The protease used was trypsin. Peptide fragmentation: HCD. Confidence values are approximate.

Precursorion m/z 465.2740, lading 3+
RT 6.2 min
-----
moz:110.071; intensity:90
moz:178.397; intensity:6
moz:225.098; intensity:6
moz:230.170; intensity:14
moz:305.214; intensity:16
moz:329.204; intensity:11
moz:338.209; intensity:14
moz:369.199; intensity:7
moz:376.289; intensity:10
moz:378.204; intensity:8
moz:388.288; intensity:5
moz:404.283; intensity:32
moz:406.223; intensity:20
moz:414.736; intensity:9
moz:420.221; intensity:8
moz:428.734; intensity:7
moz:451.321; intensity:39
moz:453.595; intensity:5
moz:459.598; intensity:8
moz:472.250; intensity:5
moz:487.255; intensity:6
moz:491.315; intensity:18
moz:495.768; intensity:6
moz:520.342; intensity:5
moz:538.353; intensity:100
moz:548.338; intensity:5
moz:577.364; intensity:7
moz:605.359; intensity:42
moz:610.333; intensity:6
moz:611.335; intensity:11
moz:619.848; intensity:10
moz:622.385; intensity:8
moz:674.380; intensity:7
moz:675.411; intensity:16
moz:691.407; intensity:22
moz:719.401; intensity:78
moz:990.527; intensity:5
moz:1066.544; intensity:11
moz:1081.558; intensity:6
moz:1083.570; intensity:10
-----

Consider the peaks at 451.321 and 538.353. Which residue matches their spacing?
A gap of 87.032 fits serine (S), residue mass 87.032.

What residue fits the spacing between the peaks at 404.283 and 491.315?
The gap is 87.032, which matches serine (S), residue mass 87.032.

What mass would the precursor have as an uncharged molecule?
(m/z − 1.00728) × 3 = 1392.800 Da.

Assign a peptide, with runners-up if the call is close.
1. [TMTpro]-VSNNHSK[TMTpro]: secure

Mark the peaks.
Imm-H	110.07
int. HS	225.10
cleaved tag	305.21
y3-18(2+)	329.20
y3(2+)	338.21
a1	376.29
b1	404.28
b5-17(2+)	420.22
b5(2+)	428.73
y1	451.32
precursor-17(3+)	459.60
b6(2+)	472.25
y6-17(2+)	487.26
b2	491.32
y6(2+)	495.77
y2-18	520.34
y2	538.35
a3	577.36
b3	605.36
y3	675.41
a4	691.41
b4	719.40
y6	990.53

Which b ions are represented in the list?
b1, b2, b3, b4, b5 and b6.

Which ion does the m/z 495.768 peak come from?
Ion y6(2+) is the peak at m/z 495.768: the last 6 residues (SNNHSK), charge 2+.

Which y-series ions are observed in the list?
y1, y2, y3 and y6.